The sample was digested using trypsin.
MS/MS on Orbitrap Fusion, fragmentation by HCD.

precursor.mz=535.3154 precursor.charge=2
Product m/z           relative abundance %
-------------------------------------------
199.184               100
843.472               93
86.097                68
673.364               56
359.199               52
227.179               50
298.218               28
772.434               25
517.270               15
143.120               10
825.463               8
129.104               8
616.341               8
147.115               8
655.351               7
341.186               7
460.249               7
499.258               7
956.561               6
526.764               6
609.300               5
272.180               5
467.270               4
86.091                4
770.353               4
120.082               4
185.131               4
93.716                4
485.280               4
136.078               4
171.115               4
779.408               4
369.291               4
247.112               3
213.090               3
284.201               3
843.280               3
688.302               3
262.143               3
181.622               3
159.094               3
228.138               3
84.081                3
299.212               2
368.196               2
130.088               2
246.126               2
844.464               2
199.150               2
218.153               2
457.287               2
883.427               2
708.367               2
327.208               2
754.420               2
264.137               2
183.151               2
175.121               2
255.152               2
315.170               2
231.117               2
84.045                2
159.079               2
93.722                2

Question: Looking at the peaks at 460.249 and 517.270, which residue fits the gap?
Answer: The difference is 57.021, which corresponds to glycine (G), residue mass 57.021.

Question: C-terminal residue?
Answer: Lysine, K.

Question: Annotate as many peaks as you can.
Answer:
imm. K-NH3 84.081
imm. L/I 86.097
y1-H2O 129.104
y1-NH3 130.088
internal AV-CO 143.120
y1 147.115
internal GT 159.079
internal AV 171.115
internal IA 185.131
a2 199.184
internal PD 213.090
b2 227.179
internal AVG 228.138
y2 262.143
internal IAV 284.201
b3 298.218
internal GVGT 315.170
internal AVGV 327.208
y3-H2O 341.186
y3 359.199
y4 460.249
y5-H2O 499.258
y5 517.270
y6 616.341
y7-H2O 655.351
y7 673.364
y8-H2O 754.420
y8 772.434
y9-H2O 825.463
y9 843.472
y10 956.561

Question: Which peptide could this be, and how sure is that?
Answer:
1. LIAVGVGTPDK	99%

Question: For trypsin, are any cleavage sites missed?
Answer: No.